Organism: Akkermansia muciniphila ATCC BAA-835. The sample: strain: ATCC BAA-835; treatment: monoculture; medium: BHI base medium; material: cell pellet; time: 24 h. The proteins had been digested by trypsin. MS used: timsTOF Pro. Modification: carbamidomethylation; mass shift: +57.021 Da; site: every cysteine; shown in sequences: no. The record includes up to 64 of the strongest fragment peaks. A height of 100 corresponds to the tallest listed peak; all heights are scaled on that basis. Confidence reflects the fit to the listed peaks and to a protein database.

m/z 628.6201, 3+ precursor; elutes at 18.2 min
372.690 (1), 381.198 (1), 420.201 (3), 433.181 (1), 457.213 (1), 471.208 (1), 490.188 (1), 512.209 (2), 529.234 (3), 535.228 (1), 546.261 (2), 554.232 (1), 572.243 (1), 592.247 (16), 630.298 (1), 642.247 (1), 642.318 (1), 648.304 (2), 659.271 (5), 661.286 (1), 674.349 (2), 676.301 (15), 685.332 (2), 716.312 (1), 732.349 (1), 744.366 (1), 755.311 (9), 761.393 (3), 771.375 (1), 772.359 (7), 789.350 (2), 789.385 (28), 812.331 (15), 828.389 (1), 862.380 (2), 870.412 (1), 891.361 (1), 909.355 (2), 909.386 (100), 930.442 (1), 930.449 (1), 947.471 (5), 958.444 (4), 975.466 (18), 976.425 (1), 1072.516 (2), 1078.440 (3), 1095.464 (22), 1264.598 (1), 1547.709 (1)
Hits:
1. DKNGNFIWPGYGDNMR - 99%
Mods: none; Monoisotopic mass: 1882.8421 Da; Intensity explained: 88%; Bonds covered: 9 of 15; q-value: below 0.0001; Taxon: Akkermansia muciniphila; Measured neutral mass: 1882.838 Da
Peaks accounted for:
372.690 1 ?
381.198 1 ?
420.201 3 y3
433.181 1 int NGNF
457.213 1 ?
471.208 1 ?
490.188 1 int PGYGD
512.209 2 b5-NH3
529.234 3 b5
535.228 1 y4
546.261 2 ?
554.232 1 ?
572.243 1 ?
592.247 16 y5
630.298 1 ?
642.247 1 ?
642.318 1 ?
648.304 2 a6
659.271 5 b6-NH3
661.286 1 ?
674.349 2 ?
676.301 15 b6
685.332 2 ?
716.312 1 ?
732.349 1 ?
744.366 1 ?
755.311 9 y6
761.393 3 a7
771.375 1 b7-H2O
772.359 7 b7-NH3
789.350 2 ?
789.385 28 b7
812.331 15 y7
828.389 1 ?
862.380 2 ?
870.412 1 ?
891.361 1 ?
909.355 2 ?
909.386 100 y8
930.442 1 ?
930.449 1 ?
947.471 5 a8
958.444 4 b8-NH3
975.466 18 b8
976.425 1 ?
1072.516 2 b9
1078.440 3 y9-NH3
1095.464 22 y9
1264.598 1 ?
1547.709 1 ?